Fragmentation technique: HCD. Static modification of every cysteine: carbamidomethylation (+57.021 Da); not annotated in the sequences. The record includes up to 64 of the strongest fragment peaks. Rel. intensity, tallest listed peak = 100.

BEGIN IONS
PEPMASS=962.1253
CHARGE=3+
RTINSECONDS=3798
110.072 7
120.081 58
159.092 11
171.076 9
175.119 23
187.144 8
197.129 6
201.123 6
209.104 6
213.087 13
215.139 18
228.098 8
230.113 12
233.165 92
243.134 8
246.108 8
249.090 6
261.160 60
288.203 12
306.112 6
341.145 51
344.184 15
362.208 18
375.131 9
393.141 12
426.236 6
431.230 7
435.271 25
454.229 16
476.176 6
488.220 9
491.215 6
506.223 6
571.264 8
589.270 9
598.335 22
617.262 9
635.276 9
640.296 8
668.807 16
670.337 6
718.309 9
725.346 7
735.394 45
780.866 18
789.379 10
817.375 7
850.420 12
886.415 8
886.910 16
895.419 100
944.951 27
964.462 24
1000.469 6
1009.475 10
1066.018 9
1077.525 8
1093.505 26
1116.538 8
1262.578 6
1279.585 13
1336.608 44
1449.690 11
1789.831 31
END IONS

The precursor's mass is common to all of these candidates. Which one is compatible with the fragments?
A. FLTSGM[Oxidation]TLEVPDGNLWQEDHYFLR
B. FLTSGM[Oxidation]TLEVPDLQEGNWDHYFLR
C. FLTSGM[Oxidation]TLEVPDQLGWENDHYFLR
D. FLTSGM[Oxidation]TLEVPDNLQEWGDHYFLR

Answer: C (FLTSGM[Oxidation]TLEVPDQLGWENDHYFLR).

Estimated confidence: high, 99%
Assigned peaks: 110.07 = imm H | 120.08 = imm F | 159.09 = imm W | 175.12 = y(1) | 187.14 = internal LT-28 | 197.13 = internal VP | 213.09 = internal PD | 215.14 = internal LT | 228.10 = internal TSG-18 | 233.17 = a(2) | 243.13 = internal LE | 246.11 = internal TSG | 249.09 = internal M[Oxidation]T | 261.16 = b(2) | 288.20 = y(2) | 306.11 = internal GM[Oxidation]T | 341.15 = internal PDQ | 344.18 = internal TLE | 362.21 = b(3) | 393.14 = internal TSGM[Oxidation] | 431.23 = b(4)-18 | 435.27 = y(3) | 454.23 = internal PDQL | 491.22 = internal M[Oxidation]TLE | 598.34 = y(4) | 640.30 = y(9)^2 | 668.81 = y(10)^2 | 725.35 = y(11)^2 | 735.39 = y(5) | 780.87 = y(12)-17^2 | 789.38 = y(12)^2 | 850.42 = y(6) | 886.42 = y(14)-18^2 | 886.91 = y(14)-17^2 | 895.42 = y(14)^2 | 944.95 = y(15)^2 | 964.46 = y(7) | 1000.47 = y(16)-18^2 | 1009.48 = y(16)^2 | 1066.02 = y(17)^2 | 1077.53 = b(10)-18 | 1093.51 = y(8) | 1116.54 = y(18)^2 | 1279.59 = y(9) | 1336.61 = y(10) | 1449.69 = y(11) | 1789.83 = y(14)